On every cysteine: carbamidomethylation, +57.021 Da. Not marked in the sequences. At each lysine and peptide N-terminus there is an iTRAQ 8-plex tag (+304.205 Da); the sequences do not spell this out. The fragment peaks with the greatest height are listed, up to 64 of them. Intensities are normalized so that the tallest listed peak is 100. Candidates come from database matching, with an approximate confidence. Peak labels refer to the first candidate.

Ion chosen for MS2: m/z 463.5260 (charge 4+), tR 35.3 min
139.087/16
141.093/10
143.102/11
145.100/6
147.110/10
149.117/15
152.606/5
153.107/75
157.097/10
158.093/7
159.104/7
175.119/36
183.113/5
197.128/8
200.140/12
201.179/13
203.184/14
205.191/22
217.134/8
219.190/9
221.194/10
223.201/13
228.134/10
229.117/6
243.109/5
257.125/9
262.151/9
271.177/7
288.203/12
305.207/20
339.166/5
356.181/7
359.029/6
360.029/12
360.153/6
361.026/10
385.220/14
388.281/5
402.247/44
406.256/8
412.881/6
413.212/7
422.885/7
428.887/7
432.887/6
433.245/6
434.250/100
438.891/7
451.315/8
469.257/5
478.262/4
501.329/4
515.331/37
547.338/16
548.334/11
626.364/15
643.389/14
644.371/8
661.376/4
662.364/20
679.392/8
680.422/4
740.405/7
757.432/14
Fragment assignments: 175.119 [y1 +R]; 288.203 [y2 +I]; 402.247 [y3 +N]; 515.331 [y4 +I]; 643.389 [y5 +Q]; 757.432 [y6 +N]; 547.338 [b2 +EI]; 662.364 [b3 +D]; 158.093 [y1-NH3]; 271.177 [y2-NH3]; 385.220 [y3-NH3]; 626.364 [y5-NH3]; 740.405 [y6-NH3]; 644.371 [y8-NH3^2]; 200.140 [IN-CO internal]; 228.134 [IN internal]; 229.117 [ID internal]; 243.109 [NQ internal]; 548.334 [DK internal]
Putative peptide: EIDKNQINIR
Estimated confidence: high
Modified residues: only the fixed ones
Chemical formula: C66[13C]14H139N23[15N]2O24
Calculated mass: 1850.0835 Da
Precursor error: -4.7 ppm
Explained intensity: 35%
Neutral mass: 1850.075 Da

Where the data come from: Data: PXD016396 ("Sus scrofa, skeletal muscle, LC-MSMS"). Sample from Sus scrofa domesticus. Weaned piglets were fed a control diet (1.31% lysine), a lysine-deficient diet (0.83%), or a lysine-deficient diet followed by rescue with the control level, to test whether satellite cells and the mTORC1 pathway mediate lysine-driven muscle growth. Longissimus dorsi muscle from day 28 was analysed by 8-plex iTRAQ proteomics, with the three diet groups multiplexed in each run. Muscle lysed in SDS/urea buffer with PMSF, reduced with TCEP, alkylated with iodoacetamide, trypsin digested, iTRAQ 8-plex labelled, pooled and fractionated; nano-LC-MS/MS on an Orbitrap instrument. Sample conditions: run type: fraction series; strain: Duroc x Landrace x Large White crossbred; material: longissimus dorsi skeletal muscle; multiplexed diets: control (1.31% lysine), lysine deficiency (0.83% lysine), lysine rescue, pooled reference; fraction: 14. Digestion: trypsin. Setup: Orbitrap Fusion, HCD.